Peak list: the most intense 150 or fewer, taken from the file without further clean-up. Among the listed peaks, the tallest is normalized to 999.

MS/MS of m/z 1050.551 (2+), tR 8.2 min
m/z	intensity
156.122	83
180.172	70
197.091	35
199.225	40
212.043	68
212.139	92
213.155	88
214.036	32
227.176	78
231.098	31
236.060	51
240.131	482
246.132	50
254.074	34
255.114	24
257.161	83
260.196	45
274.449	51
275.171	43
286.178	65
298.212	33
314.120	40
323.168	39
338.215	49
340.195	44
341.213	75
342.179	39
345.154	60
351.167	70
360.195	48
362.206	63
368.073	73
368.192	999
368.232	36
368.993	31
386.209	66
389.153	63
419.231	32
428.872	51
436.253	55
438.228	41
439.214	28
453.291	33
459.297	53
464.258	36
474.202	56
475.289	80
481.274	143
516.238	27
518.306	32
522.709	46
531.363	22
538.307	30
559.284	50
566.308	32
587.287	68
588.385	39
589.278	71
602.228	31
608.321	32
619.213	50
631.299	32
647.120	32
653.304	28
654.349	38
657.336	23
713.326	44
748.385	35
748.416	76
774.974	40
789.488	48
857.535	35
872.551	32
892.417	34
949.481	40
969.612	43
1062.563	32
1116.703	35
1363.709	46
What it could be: {"(+26)-VNQIGSITEAIEAC(cam)LLSQK": "toss-up, 40%"}
Peak annotations: b3 (368.192); b2 (240.131); b4 (481.274); a2 (212.139); y2-H2O (257.161); y4 (475.289); internal LL (227.176); y6 (748.416); b3-NH3 (351.167); y3 (362.206); internal IEAC(cam) (474.202); a3 (340.195); y2 (275.171); b4-NH3 (464.258); internal TE (231.098); b5 (538.307)

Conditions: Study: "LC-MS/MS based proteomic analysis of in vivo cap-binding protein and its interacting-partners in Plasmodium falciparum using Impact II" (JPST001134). Sampled organism(s): Plasmodium falciparum 3D7. Conditions of this sample: strain: 3D7. Protein digestion was performed with trypsin. Mass spectrometer: impact II.